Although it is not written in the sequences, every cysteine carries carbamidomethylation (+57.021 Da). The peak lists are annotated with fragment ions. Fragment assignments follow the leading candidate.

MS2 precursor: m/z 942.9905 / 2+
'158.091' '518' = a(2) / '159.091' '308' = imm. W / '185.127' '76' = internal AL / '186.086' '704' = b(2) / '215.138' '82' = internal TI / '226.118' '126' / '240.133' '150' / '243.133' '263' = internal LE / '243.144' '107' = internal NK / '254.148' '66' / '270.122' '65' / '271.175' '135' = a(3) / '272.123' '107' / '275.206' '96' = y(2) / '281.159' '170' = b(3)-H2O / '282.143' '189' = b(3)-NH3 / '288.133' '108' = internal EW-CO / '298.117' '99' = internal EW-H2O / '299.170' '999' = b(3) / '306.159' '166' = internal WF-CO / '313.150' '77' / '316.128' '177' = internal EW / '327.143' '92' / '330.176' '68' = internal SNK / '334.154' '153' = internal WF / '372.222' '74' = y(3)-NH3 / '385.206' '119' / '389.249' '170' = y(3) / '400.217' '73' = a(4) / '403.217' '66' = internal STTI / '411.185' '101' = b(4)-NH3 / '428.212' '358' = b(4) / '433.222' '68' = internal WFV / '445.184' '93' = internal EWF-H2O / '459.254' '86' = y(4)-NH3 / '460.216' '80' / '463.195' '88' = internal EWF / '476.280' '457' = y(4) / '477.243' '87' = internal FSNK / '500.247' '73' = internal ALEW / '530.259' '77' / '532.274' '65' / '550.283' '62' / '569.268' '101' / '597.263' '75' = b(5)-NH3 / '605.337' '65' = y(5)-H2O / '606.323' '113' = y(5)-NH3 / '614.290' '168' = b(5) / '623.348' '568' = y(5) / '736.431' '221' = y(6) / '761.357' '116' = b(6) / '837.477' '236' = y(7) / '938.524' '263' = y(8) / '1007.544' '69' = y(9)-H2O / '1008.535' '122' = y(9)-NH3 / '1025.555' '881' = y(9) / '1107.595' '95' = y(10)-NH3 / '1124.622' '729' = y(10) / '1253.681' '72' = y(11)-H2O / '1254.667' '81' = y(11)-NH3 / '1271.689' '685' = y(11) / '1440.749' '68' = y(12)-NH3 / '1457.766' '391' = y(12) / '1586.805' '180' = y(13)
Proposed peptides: {"NALEWFVSTTIFSNKK": 0.99}
Modifications: none | Error: -6.2 ppm | Intensity explained: 91% | Bonds covered: 13 of 15 | From protein: NADPH-dependent FMN reductase (Fjoh_2187, A5FHW0) | Organism: Flavobacterium johnsoniae | Order not fixed by the main ion series: N1-A2

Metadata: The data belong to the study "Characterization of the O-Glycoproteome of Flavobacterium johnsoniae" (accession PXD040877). The sample material stems from Flavobacterium johnsoniae UW101. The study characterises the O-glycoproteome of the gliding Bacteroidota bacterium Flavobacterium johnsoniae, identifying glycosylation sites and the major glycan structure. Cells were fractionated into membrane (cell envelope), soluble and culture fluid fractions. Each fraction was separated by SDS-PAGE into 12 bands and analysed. The sample: strain: UW101; material: soluble fraction; extract: SDS-PAGE gel bands, trypsin digest. Digested with trypsin. Instrument used: Orbitrap Fusion Lumos.